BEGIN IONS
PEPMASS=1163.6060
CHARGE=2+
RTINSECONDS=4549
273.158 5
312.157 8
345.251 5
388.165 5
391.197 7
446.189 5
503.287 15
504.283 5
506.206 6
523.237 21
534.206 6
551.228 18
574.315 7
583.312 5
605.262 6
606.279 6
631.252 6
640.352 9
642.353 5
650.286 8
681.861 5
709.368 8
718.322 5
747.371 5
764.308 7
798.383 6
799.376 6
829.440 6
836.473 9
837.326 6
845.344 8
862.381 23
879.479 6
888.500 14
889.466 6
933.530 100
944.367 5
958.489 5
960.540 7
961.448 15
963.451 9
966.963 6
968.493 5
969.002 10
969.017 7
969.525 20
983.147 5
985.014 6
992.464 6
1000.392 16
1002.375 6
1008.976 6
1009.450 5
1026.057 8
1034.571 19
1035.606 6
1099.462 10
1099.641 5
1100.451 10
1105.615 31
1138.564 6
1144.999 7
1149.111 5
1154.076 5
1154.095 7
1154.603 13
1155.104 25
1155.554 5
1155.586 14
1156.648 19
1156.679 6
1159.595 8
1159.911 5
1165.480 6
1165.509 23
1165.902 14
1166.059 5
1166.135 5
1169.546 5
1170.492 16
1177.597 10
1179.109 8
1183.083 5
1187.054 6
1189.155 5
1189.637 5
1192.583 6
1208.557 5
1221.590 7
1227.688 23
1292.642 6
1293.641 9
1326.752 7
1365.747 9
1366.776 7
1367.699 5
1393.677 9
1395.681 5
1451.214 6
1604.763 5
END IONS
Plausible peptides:
1. YNLC(cam)PDVVFLATPPVHGSIAR (99%)
Monoisotopic mass: 2325.1940 Da; Explained intensity: 41%; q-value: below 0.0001; Order taken from the database: Y1-L3, P5-V7, F9-L10, P14-V15, G17-R21
Assignments:
m/z 503.287: y5
m/z 640.352: y6
m/z 836.473: y8
m/z 933.530: y9
m/z 1034.571: y10
m/z 1105.615: y11
m/z 1365.747: y13
m/z 888.500: y17++
m/z 968.493: y18++
m/z 391.197: b3
m/z 551.228: b4
m/z 862.381: b7
m/z 961.448: b8
m/z 1221.590: b10
m/z 1292.642: b11
m/z 1393.677: b12
m/z 879.479: y17-H2O++
m/z 534.206: b4-NH3
m/z 631.252: b5-NH3
m/z 845.344: b7-NH3
m/z 1154.603: parent-H2O++
m/z 1155.104: parent-NH3++
m/z 312.157: int(PDV)
m/z 388.165: int(NLC(cam))
m/z 969.002: y18++ M+1
m/z 1293.641: b11 M+1

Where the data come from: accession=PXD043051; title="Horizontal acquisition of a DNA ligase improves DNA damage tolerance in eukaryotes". Sample origin: Adineta vaga. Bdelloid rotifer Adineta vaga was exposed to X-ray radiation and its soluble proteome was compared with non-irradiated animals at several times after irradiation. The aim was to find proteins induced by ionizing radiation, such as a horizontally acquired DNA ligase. Sample details: material: whole animal soluble protein extract. Proteins were subjected to digestion with trypsin. Analysis was carried out on timsTOF Pro.